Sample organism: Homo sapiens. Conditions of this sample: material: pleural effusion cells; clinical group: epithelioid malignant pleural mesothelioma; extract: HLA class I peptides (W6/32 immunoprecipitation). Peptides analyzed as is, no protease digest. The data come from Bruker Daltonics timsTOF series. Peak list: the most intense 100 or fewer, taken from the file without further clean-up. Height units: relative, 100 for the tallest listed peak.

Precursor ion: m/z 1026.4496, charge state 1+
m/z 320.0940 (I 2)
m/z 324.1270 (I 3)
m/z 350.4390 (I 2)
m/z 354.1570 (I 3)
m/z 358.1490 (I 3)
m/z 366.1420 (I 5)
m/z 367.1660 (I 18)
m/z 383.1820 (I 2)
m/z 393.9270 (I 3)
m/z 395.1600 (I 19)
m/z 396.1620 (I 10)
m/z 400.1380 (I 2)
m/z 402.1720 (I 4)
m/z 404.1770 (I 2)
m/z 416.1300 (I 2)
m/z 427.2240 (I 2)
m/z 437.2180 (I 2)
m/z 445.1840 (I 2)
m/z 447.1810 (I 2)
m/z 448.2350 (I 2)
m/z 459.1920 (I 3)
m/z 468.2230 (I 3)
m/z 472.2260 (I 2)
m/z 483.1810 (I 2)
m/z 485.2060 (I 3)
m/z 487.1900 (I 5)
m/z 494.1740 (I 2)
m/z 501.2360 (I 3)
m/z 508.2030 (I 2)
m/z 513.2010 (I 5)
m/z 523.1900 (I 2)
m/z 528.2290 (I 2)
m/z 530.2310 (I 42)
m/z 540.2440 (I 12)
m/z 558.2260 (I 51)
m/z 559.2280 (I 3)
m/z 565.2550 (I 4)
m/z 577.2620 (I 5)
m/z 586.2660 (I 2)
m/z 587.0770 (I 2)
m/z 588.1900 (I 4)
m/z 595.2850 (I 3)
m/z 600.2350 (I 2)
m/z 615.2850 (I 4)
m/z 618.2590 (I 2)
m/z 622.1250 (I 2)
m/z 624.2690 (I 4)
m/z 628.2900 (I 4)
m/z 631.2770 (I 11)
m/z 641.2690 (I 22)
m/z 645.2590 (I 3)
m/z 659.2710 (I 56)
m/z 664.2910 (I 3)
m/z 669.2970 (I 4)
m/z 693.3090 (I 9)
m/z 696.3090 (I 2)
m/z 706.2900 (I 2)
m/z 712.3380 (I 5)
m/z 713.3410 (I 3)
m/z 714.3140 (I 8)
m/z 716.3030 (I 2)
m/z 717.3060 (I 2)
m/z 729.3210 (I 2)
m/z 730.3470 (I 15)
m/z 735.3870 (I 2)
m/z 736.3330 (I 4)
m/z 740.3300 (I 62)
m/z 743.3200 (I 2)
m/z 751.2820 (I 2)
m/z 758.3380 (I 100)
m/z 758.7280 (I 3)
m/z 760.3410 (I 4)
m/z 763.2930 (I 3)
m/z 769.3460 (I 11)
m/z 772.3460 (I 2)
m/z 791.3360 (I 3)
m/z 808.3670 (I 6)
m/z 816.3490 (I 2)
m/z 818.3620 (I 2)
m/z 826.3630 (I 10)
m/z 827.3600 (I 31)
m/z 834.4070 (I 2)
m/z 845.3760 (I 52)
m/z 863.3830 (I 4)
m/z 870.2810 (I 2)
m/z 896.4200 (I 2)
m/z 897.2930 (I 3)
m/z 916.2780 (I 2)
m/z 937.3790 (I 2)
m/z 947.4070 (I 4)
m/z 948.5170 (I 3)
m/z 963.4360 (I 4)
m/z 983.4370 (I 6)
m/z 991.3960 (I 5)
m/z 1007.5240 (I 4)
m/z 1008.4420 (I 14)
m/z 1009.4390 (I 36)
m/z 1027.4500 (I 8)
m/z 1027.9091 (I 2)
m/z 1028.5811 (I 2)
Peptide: AEGHYTVSY, high, 99%
Modifications: none
Formula: C46H63N11O16
Error: -3.0 ppm
Intensity explained: 67%
Backbone bonds with an ion: 7 of 8
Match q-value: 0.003
Species: Homo sapiens
Residues whose order the peaks leave open: A1-E2
Identified fragments: 324.1270 [int EGH], 358.1490 [int GHY], 367.1660 [a4], 395.1600 [b4], 396.1620 [b4 isotope], 402.1720 [int HYT], 459.1920 [int GHYT], 487.1900 [int EGHY], 501.2360 [int HYTV], 530.2310 [a5], 558.2260 [b5], 559.2280 [b5 isotope], 631.2770 [a6], 641.2690 [b6-H2O], 659.2710 [b6], 730.3470 [a7], 740.3300 [b7-H2O], 758.3380 [b7], 769.3460 [y6], 808.3670 [y7-H2O], 826.3630 [y7], 827.3600 [b8-H2O], 845.3760 [b8], 937.3790 [y8-H2O], 1008.4420 [parent-H2O]